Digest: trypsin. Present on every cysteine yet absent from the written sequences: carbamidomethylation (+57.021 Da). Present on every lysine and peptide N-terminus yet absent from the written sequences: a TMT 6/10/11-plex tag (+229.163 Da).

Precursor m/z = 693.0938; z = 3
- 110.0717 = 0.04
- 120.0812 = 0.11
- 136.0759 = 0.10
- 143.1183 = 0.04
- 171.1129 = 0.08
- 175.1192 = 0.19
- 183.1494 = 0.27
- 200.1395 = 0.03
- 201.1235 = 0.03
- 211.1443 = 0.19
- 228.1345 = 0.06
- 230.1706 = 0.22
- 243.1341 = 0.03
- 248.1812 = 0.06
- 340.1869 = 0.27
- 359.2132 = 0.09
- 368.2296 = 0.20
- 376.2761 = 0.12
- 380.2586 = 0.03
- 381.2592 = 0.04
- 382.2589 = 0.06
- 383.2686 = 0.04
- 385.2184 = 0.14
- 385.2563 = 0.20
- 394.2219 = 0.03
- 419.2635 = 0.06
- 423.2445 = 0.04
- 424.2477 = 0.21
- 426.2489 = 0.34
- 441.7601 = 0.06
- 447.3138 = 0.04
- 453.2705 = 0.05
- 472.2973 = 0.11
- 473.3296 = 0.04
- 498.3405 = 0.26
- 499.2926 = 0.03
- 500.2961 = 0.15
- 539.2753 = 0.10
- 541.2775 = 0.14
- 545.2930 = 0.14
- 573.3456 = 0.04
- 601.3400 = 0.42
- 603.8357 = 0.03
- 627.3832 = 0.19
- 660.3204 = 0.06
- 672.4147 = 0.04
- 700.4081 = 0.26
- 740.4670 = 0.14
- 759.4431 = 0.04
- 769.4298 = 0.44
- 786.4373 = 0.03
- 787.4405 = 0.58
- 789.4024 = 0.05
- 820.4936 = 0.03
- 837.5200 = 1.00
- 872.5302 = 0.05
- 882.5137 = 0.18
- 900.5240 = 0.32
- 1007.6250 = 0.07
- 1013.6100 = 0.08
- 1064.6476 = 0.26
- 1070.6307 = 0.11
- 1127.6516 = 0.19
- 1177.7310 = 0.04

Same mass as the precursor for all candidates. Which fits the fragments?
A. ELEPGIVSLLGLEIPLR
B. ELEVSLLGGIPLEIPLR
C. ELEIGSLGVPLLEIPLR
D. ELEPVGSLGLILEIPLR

Candidate B. b and y ions with a match: 8 for A, 19 for B, 9 for C and 8 for D.

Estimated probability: 0.90
Identified fragments: 143.1183 -> internal LG-CO; 171.1129 -> internal LG; 175.1192 -> y1; 183.1494 -> internal IP-CO; 201.1235 -> internal SL; 211.1443 -> internal IP; 228.1345 -> internal LGG; 230.1706 -> intact tag; 243.1341 -> internal LE; 340.1869 -> internal PLE; 359.2132 -> b1; 368.2296 -> y3-NH3; 385.2563 -> y3; 419.2635 -> y7(2+); 453.2705 -> internal IPLE; 472.2973 -> b2; 498.3405 -> y4; 573.3456 -> a3; 601.3400 -> b3; 627.3832 -> y5; 672.4147 -> a4; 700.4081 -> b4; 740.4670 -> y6; 759.4431 -> a5; 769.4298 -> b5-H2O; 787.4405 -> b5; 820.4936 -> y7-NH3; 837.5200 -> y7; 872.5302 -> a6; 882.5137 -> b6-H2O; 900.5240 -> b6; 1007.6250 -> y9; 1013.6100 -> b7; 1064.6476 -> y10; 1070.6307 -> b8; 1127.6516 -> b9; 1177.7310 -> y11